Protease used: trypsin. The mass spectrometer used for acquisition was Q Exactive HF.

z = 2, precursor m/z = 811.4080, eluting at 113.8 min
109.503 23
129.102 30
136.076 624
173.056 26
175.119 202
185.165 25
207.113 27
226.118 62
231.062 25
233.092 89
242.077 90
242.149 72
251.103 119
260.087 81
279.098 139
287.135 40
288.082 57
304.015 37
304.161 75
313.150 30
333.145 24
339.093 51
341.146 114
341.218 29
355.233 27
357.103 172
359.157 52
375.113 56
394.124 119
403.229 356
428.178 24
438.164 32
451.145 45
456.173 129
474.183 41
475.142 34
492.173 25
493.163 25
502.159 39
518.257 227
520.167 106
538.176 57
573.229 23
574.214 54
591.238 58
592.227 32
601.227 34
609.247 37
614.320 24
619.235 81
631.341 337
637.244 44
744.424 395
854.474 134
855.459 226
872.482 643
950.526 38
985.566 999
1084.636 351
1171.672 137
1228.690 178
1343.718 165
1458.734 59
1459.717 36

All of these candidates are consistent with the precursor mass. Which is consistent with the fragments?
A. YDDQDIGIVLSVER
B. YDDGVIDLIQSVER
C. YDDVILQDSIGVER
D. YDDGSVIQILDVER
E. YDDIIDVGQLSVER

Candidate D. Compare the matched b and y ions: 8 for A, 10 for B, 8 for C, 18 for D and 8 for E.

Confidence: 99%
Assigned peaks: y8 = 985.566, y7 = 872.482, imm. Y = 136.076, y6 = 744.424, y3 = 403.229, y9 = 1084.636, y5 = 631.341, y4 = 518.257, y7-NH3 = 855.459, y1 = 175.119, y11 = 1228.690, y12 = 1343.718, b2 = 279.098, y10 = 1171.672, y7-H2O = 854.474, a2 = 251.103, b3 = 394.124, b5-H2O = 520.167, int DGS-H2O = 242.077, b6-H2O = 619.235, int DGS = 260.087, y2 = 304.161, int IQ = 242.149, y13 = 1458.734, b5 = 538.176, int DDG = 288.082, int DDGS = 375.113, int DGSV = 359.157, b4 = 451.145, b6 = 637.244, y2-NH3 = 287.135, a6 = 609.247, int VIQ = 341.218, int IQI = 355.233, int DG = 173.056, int DD = 231.062, y5-NH3 = 614.320